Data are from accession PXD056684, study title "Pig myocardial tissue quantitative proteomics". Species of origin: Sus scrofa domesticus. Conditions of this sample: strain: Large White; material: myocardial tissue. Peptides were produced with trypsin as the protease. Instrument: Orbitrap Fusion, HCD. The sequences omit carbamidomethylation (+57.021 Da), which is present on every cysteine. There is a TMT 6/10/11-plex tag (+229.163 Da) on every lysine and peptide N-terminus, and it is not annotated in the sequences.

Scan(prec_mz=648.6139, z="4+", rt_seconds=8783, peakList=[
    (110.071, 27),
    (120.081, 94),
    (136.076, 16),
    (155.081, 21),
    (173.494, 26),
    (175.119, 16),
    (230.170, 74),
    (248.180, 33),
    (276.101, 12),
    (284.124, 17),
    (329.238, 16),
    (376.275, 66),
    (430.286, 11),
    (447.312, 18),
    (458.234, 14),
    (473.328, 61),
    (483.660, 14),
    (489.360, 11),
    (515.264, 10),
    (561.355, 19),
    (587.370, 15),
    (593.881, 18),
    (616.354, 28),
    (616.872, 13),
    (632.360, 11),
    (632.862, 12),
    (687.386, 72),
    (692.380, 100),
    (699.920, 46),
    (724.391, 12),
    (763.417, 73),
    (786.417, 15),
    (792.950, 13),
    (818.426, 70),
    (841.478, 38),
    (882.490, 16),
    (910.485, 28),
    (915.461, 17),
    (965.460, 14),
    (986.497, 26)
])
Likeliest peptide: VTFDAFPGEPDKELNPK
Match confidence: 99%
Alternative assignments: -
Calculated monoisotopic mass: 2590.4251 Da; Observed mass: 2590.426 Da
Peak assignments:
m/z 376.275: y1
m/z 473.328: y2
m/z 587.370: y3
m/z 593.881: y6^2+
m/z 699.920: y8^2+
m/z 792.950: y10^2+
m/z 841.478: y11^2+
m/z 329.238: b1
m/z 430.286: b2
m/z 692.380: b4
m/z 763.417: b5
m/z 910.485: b6
m/z 882.490: a6
m/z 155.081: PG internal
m/z 284.124: PGE internal
m/z 120.081: Imm-F
m/z 230.170: intact tag
Likely interfering peptide: LQDAEEAVEAVNAK (3+), giving y2 447.312, y3 561.355, b5 786.417, b6 915.461, b7 986.497